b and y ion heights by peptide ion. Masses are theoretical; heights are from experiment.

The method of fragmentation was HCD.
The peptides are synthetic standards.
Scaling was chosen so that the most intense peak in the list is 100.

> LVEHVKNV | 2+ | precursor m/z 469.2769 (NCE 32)
118.0863 : 22 y1
213.1598 : 85 b2
232.1292 : 38 y2
298.6794 : 25 y5^2
342.2024 : 14 b3
353.7159 : 5 b6^2
360.2242 : 82 y3
363.2007 : 36 y6^2
410.7374 : 22 b7^2
412.7349 : 37 y7^2
459.2926 : 39 y4
479.2613 : 60 b4
578.3297 : 62 b5
596.3515 : 53 y5
706.4246 : 23 b6
725.3940 : 100 y6
820.4676 : 6 b7
824.4625 : 31 y7

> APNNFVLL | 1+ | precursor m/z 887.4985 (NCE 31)
169.0972 : 9 b2
245.1860 : 5 y2
283.1401 : 10 b3
344.2544 : 2 y3
397.1830 : 45 b4
544.2514 : 100 b5
643.3198 : 58 b6
756.4039 : 16 b7
816.4614 : 5 y7

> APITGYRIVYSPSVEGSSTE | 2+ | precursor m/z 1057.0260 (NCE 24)
148.0604 : 10 y1
169.0972 : 7 b2
249.1081 : 14 y2
282.1812 : 8 b3
336.1401 : 8 y3
383.2289 : 10 b4
480.1936 : 25 y5
603.3137 : 10 b6
609.2362 : 52 y6
703.3774 : 6 b13^2
708.3046 : 7 y7
752.9116 : 7 b14^2
759.4148 : 11 b7
817.4329 : 22 b15^2
845.9436 : 17 b16^2
872.4988 : 21 b8
889.4596 : 29 b17^2
892.3894 : 98 y9
916.4391 : 11 y17^2
932.9756 : 19 b18^2
971.5673 : 63 b9
979.4214 : 72 y10
983.4995 : 27 b19^2
1021.5074 : 9 y19^2
1134.6306 : 100 b10
1142.4847 : 33 y11
1221.6626 : 94 b11
1241.5532 : 7 y12
1405.7474 : 11 b13
1504.8158 : 31 b14
1633.8584 : 30 b15
1690.8799 : 8 b16

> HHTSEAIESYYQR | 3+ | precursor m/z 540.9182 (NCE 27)
175.1190 : 10 y1
275.1251 : 11 b2
296.6273 : 8 b5^2
303.1775 : 13 y2
315.1557 : 5 y4^2
332.1459 : 38 b6^2
358.6718 : 5 y5^2
376.1728 : 2 b3
388.6879 : 14 b7^2
423.1931 : 2 y6^2
453.2092 : 12 b8^2
466.2408 : 38 y3
496.7253 : 4 b9^2
592.2474 : 11 b5
629.3042 : 28 y4
663.2845 : 100 b6
716.3362 : 76 y5
776.3686 : 28 b7
845.3788 : 68 y6
905.4112 : 7 b8
958.4629 : 5 y7
992.4432 : 3 b9

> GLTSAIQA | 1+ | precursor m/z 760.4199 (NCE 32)
171.1128 : 15 b2
218.1135 : 44 y2
272.1605 : 43 b3
331.1976 : 25 y3
359.1925 : 6 b4
402.2347 : 38 y4
430.2296 : 100 b5
489.2667 : 3 y5
543.3137 : 31 b6
590.3144 : 1 y6
671.3723 : 4 b7

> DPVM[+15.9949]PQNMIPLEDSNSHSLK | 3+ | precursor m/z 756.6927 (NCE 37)
147.1128 : 20 y1
213.0870 : 24 b2
260.1969 : 8 y2
312.1554 : 49 b3
347.2289 : 15 y3
444.2145 : 4 y8^2
459.1908 : 70 b4
484.2878 : 27 y4
571.3198 : 22 y5
613.8042 : 7 y11^2
684.3021 : 21 b6
685.3628 : 6 y6
772.3948 : 27 y7
798.3451 : 78 b7
887.4218 : 28 y8
929.3856 : 32 b8
1016.4644 : 34 y9
1129.5483 : 22 y10
1226.6012 : 100 y11